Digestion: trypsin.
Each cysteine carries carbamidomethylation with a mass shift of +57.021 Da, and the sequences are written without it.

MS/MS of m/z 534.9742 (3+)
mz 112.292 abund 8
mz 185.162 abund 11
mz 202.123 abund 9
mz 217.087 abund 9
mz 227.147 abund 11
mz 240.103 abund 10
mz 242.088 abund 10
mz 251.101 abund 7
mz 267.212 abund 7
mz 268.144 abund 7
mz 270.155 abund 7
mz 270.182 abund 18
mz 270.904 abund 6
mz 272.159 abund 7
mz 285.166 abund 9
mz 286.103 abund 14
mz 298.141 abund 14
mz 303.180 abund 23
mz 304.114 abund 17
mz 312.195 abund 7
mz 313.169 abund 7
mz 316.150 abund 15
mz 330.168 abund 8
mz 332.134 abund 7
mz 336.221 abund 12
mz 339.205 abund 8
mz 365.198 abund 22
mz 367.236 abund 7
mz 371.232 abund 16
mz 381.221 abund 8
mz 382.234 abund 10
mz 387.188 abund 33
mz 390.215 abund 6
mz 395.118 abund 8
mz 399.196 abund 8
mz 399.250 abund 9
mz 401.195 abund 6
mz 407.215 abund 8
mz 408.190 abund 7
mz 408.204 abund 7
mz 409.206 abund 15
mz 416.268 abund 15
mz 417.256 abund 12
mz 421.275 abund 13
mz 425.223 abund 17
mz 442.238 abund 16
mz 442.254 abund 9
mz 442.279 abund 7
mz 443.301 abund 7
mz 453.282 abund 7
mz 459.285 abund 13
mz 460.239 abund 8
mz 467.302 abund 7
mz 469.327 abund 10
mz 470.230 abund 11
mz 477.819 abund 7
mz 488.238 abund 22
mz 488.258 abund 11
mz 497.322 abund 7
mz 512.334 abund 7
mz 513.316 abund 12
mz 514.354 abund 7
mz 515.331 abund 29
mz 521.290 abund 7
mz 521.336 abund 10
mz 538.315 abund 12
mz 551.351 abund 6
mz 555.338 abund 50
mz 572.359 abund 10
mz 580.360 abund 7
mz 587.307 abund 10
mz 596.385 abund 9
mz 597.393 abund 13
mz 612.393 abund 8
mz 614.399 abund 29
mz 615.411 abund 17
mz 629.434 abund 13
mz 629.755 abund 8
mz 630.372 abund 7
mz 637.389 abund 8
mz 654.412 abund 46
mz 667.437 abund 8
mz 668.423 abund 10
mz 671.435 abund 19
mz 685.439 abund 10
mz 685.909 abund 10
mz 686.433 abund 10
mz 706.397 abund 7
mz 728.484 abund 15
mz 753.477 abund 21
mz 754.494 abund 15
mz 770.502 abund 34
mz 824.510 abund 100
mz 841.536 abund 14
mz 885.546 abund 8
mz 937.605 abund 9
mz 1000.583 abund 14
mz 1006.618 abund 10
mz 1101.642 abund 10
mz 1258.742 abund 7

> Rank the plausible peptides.
  TMITDSLAVVLQRR: 99%

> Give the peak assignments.
270.182 internal-AVV
286.103 internal-TDS-H2O
298.141 internal-DSL-H2O
304.114 internal-TDS
316.150 internal-DSL
330.168 internal-ITD
336.221 y5++
371.232 internal-SLAV
387.188 internal-DSLA
421.275 y7++
442.254 y3-NH3
459.285 y3
477.819 y8++
497.322 internal-VLQR
512.334 y9-H2O++
521.336 y9++
555.338 y4-NH3
572.359 y4
654.412 y5-NH3
671.435 y5
685.909 y12++
706.397 b13-NH3++
753.477 y6-NH3
770.502 y6
824.510 y7-NH3
841.536 y7
937.605 y8-NH3

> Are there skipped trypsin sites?
1, after R13.